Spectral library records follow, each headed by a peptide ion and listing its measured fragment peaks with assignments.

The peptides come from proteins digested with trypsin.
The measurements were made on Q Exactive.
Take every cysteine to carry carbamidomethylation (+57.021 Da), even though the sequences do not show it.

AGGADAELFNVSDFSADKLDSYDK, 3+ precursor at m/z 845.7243
101.069 231 a2
113.071 52
120.081 999 Imm-F
129.066 566 b2
129.103 300 y1-H2O
130.087 162 y1-NH3
136.076 176 Imm-Y
141.066 417 SA-H2O internal
147.113 236 y1
155.082 119
159.077 148 SA internal
169.097 47
173.092 63 AE-CO internal
186.088 964 b3
186.124 282 NV-CO internal
187.072 295 AD internal
201.087 220 AE internal
203.067 43 SD internal
203.103 72
212.103 211
213.087 71
214.119 134 NV internal
215.140 130
217.098 117 FS-H2O internal
223.107 51
229.094 39
229.131 335 a4
233.165 141 LF-CO internal
234.124 46 FN-CO internal
235.108 70 FS internal
244.093 317 GAD internal
244.130 94 y2-H2O
245.094 45 GAD internal isotope
255.111 56
257.125 145 b4
258.108 63 ADA internal
261.160 112 LF internal
262.119 450 FN internal
270.108 51
283.104 56
283.140 73
284.124 57
301.115 307 GGAD internal
314.172 131 AEL internal
315.130 65 GADA internal
316.114 340 DAE internal
326.146 152
327.129 169
341.145 43
344.159 71 a5
348.192 65
349.172 45
350.136 52 SDF internal
354.142 233 b5-H2O
361.189 72 FNV internal
372.153 242 b5
375.204 151 LFN internal
383.192 39
397.184 43
398.167 85
425.196 80
429.199 106 DAEL internal
438.163 40
443.189 51 b6
451.230 97
472.238 39 DKLD internal
485.261 126
501.196 52
512.238 326 y4
554.220 72 b7-H2O
563.246 38
571.275 41 y10++
572.233 55 b7
576.293 46
585.308 38
627.263 244 y5
630.311 57
631.319 57
722.335 87 y6-H2O
740.346 225 y6
777.371 71
864.413 101
868.443 263 y7
965.451 37 y8-H2O
979.437 109
983.469 193 y8
1054.506 112 y9
1141.545 379 y10
1143.522 59
1288.611 428 y11
1290.603 43
1344.555 75
1403.623 120 y12
1403.643 37
1472.645 74 y13-H2O
1490.667 940 y13
1589.738 97 y14
1703.756 111
1703.779 157 y15
1850.841 203 y16
Estimated confidence: 0.99

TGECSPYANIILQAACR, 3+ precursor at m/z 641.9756
101.071 98 Imm-Q
110.072 50
115.088 48
116.071 44
120.081 737
127.087 105
129.066 42
129.103 288
130.065 204
133.043 106 Imm-C(cam)
136.076 579 Imm-Y
141.102 48
143.118 96
147.113 153
158.093 112 y1-NH3
159.076 103 b2
159.113 71
162.092 51
169.134 45
170.060 45
171.113 34
175.088 119
175.119 491 y1
177.103 78
183.112 28
185.166 31
187.072 34
197.129 111
199.181 372
200.140 117
203.103 97
207.113 558
218.150 85
227.176 165
228.134 51
233.128 117
235.109 197
242.151 48
244.166 50
255.150 41
259.165 103
261.124 101
268.164 92
272.175 57
274.120 34
284.124 33
288.118 33 b3
292.130 117
296.197 125
317.176 313
318.123 178 y2-NH3
332.159 38 PYA internal
335.148 46 y2
348.156 31 SPY internal
371.168 55
387.199 38
389.162 49 y3-NH3
406.186 151 y3
414.272 447
431.171 27 QAAC internal
443.081 47
446.206 151 PYAN internal
460.195 39 y4-NH3
462.230 26
476.226 61
477.227 528 y4
497.421 28
502.745 29
513.249 30
535.177 42 b5
548.283 43
559.288 41 PYANI internal
585.378 43
588.258 133 y5-NH3
591.257 29
605.287 424 y5
606.279 137
612.355 32
632.231 27 b6
639.241 29
685.423 47
701.341 34 y6-NH3
718.370 999 y6
755.316 31
795.300 60 b7
831.455 638 y7
842.344 38
866.336 113 b8
871.511 49
878.891 34
879.411 36
935.401 33
963.345 72 b9-NH3
980.385 143 b9
981.354 38
989.420 39
1046.438 213
1048.441 39
1093.456 52 b10
1282.573 247
Estimated confidence: 0.99

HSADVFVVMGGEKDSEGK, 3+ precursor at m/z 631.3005
104.052 228 Imm-M
110.072 521 Imm-H
112.088 31
120.081 736 Imm-F
120.144 30
127.424 30
129.066 33
129.103 555 y1-H2O
130.087 135 y1-NH3
136.077 377
142.695 29
147.113 125 y1
155.118 52
157.134 43
159.077 139 SA internal
175.120 227
176.778 36
186.088 154
186.124 49 y2-H2O
201.124 65
204.135 179 y2
225.099 194 b2
229.120 48
230.114 65
242.149 32
244.093 56 GGE internal
257.125 184
304.163 75
411.167 140 b4
420.210 67 y4
482.238 80 a5
488.222 54
510.232 537 b5
535.234 170 y5
537.920 44
639.288 156 b6-H2O
657.299 999 b6
663.332 62 y6
681.054 45
728.370 82 a7
738.353 58 b7-H2O
756.368 530 b7
779.333 86
847.294 84
856.406 74
860.447 71
892.411 94
906.414 362 y9
1036.402 62
1037.448 401 y10
1074.307 64
1136.523 70 y11
1383.623 86
Estimated confidence: 0.99

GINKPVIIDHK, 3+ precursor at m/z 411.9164
101.071 30
102.056 36
110.072 460 Imm-H
128.107 25
129.103 756 y1-H2O
130.087 116 y1-NH3
136.076 16
138.066 13
139.087 15
143.118 999 a2
147.113 126 y1
155.118 20
156.077 162
169.134 185 PV-CO internal
171.113 93 b2
173.129 225
181.097 32
184.108 172
191.082 12
197.129 185 PV internal
197.165 42
198.123 45 b4-H2O++
201.124 57 ID-CO internal
208.109 28
209.093 424
218.150 44
225.099 66 DH-CO internal
225.135 37
226.119 274
229.118 11 ID internal
235.083 25
236.067 32
243.146 196 NK internal
248.151 29
249.134 11
253.094 236 DH internal
254.150 12
261.125 15
261.155 15
266.162 222 y2-H2O
271.104 45
281.089 14
284.173 454 y2
285.151 11
302.183 12
310.213 97 PVI internal
320.174 11
325.224 49 KPV internal
339.205 12
342.203 12 IID internal
348.167 46
363.178 11
366.178 102 IDH internal
381.188 96 y3-H2O
384.186 26
394.171 13
395.241 13 b4-H2O
399.200 194 y3
406.206 19
422.241 35
423.298 18 PVII internal
439.267 20 NKPV internal
442.914 13
451.266 46
476.264 11
479.262 22 IIDH internal
494.271 74 y4-H2O
497.272 12
506.783 14
510.303 81 b5
512.284 205 y4
524.292 12
538.321 60 PVIID internal
580.332 11
581.377 109 a6
607.355 37 y5-H2O
609.373 163 b6
621.345 12
625.372 143 y5
647.388 27
675.380 45 PVIIDH internal
681.325 18
693.396 32
722.458 16 b7
724.439 53 y6
734.648 11
803.472 86
821.492 330 y7
Estimated confidence: 0.99

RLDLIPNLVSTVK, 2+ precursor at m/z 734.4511
110.071 105
120.081 197
129.103 553 y1-H2O
130.087 359 y1-NH3
136.076 275
147.113 467 y1
159.113 24 VS-CO internal
171.077 47
173.128 65
175.119 140
183.149 54
187.109 32 VS internal
187.145 32
204.135 29
212.103 260 PN internal
215.139 48
225.122 29
228.135 36 NL internal
235.143 25
243.519 29
246.181 174 y2
249.163 27
252.137 27
270.146 68
272.175 29
310.136 26
325.188 207 IPN internal
326.113 30
347.228 63 y3
348.106 27
354.726 83 b6++
368.196 37 b3-NH3
385.220 337 b3
426.441 27
434.261 157 y4
443.039 59
443.093 61
481.277 35 b4-NH3
498.303 162 b4
527.784 31
583.391 138 a5
594.357 39 b5-NH3
611.389 942 b5
659.852 31
694.034 36
725.461 34
822.488 999 b7
857.501 92 y8
907.570 232 a8
935.572 529 b8
1006.637 185 a9
1034.634 123 b9
1093.668 42
1103.671 59 b10-H2O
1178.720 46
1194.718 73 a11
1195.698 73
1204.719 64 b11-H2O
1222.719 51 b11
1293.788 147 y12-H2O
1467.879 479
Estimated confidence: 0.99